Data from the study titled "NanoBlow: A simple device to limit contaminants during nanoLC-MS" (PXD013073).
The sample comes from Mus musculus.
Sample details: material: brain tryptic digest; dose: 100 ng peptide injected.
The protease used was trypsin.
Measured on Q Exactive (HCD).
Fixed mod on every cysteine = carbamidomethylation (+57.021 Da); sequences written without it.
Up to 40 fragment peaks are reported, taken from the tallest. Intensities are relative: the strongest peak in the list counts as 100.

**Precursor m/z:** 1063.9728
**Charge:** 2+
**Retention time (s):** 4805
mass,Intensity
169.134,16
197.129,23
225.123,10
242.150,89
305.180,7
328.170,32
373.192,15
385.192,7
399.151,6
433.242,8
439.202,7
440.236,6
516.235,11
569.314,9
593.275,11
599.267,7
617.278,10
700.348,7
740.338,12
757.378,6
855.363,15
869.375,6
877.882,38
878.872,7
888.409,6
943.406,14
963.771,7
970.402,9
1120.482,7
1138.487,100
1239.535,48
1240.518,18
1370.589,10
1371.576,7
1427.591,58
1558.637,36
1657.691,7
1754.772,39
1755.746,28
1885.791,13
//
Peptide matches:
1. LQMPVMGMTPADDFCQGTK (firm, 99%)
Modifications: only the fixed ones | Chemical formula: C89H143N23O29S4 | Matched intensity: 89% | Protein: Dihydropyrimidinase-related protein 4 (Dpysl4, O35098) | Location: 76-94 | Protein's organism: Mus musculus | Precursor neutral mass: 2125.931 Da
Fragment ions: 169.134 (int PV-CO); 197.129 (int PV); 225.123 (b2-NH3); 242.150 (b2); 305.180 (y3); 328.170 (int MPV); 373.192 (b3); 385.192 (int PVMG); 399.151 (int PADD); 433.242 (y4); 516.235 (int PVMGM); 569.314 (b5); 593.275 (y5); 617.278 (int PVMGMT); 700.348 (b6); 740.338 (y6); 757.378 (b7); 855.363 (y7); 869.375 (y16-NH3²⁺); 877.882 (y16²⁺); 888.409 (b8); 943.406 (y17²⁺); 970.402 (y8); 1120.482 (y10-H2O); 1138.487 (y10); 1239.535 (y11); 1370.589 (y12); 1427.591 (y13); 1558.637 (y14); 1657.691 (y15); 1754.772 (y16); 1885.791 (y17)